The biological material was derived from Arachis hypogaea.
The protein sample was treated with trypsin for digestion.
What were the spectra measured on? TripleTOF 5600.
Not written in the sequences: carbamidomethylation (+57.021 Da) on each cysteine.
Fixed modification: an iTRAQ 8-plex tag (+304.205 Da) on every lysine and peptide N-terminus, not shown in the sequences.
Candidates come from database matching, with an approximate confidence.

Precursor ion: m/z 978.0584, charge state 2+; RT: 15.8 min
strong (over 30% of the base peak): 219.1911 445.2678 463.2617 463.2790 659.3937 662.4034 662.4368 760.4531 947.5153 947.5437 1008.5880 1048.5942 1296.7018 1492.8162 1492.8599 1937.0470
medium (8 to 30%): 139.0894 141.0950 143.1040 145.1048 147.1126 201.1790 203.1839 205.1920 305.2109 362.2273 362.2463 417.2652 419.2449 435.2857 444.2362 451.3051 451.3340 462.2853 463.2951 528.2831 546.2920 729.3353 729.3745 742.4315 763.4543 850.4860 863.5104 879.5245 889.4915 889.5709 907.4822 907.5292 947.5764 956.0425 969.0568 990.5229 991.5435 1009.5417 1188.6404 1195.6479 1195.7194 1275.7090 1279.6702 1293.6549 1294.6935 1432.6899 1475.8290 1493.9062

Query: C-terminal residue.
K = lysine.

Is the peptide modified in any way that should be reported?
The answer is no.

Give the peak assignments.
662.40 = y(3)+ +PNK, 763.45 = y(4)+ +T, 850.49 = y(5)+ +S, 947.54 = y(6)+ +P, 1048.59 = y(7)+ +T, 1195.65 = y(8)+ +F, 1296.70 = y(9)+ +T, 1492.82 = y(11)+ +PV, 362.23 = b(1)+ +G, 463.28 = b(2)+ +T, 659.39 = b(4)+ +PV, 760.45 = b(5)+ +T, 907.53 = b(6)+ +F, 1279.67 = y(9)-NH3+, 1475.83 = y(11)-NH3+, 445.27 = b(2)-H2O+, 742.43 = b(5)-H2O+, 889.49 = b(6)-H2O+, 1275.71 = b(10)-H2O+, 435.29 = a(2)+, 969.06 = parent-H2O++, 305.21 = tag ion

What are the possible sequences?
GTPVTFTPSTPNK
ID confidence: 0.99

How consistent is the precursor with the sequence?
Calc. m/z 978.0565, error +1.9 ppm.

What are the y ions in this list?
y3, y4, y5, y6, y7, y8, y9 and y11.

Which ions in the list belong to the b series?
b1, b2, b4, b5 and b6.

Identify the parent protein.
Kunitz trypsin inhibitor 4 (B4UWB2), residues 79 to 91 (not unique: other genes encoding it, 1).